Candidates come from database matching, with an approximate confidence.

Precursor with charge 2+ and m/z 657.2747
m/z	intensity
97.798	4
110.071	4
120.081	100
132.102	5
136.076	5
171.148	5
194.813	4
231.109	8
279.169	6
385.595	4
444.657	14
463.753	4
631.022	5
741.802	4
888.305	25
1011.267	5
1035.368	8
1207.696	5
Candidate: [Gln->pyro-Glu]-QEHHEEDFFL
How sure: 0.90
Modifications: cyclisation to pyroglutamate on the N-terminus
Molecular formula: C60H76N14O20
Error: -0.9 ppm
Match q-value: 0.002
Taxon: Homo sapiens
Precursor neutral mass: 1312.535 Da
Fragment annotation: 132.102 y1+, 279.169 y2+, 888.305 b7+, 444.657 b7++, 1035.368 b8+, 110.071 immonium H, 120.081 immonium F

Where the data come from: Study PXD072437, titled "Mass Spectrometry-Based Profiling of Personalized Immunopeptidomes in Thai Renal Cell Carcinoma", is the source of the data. Organism of origin: Homo sapiens. Conditions of this sample: material: kidney tumour tissue; clinical group: renal cell carcinoma; extract: HLA class I immunopeptides (W6/32 immunoprecipitation); fraction: 6. The experiment did not involve protease digestion of the sample. Measured on Q Exactive HF.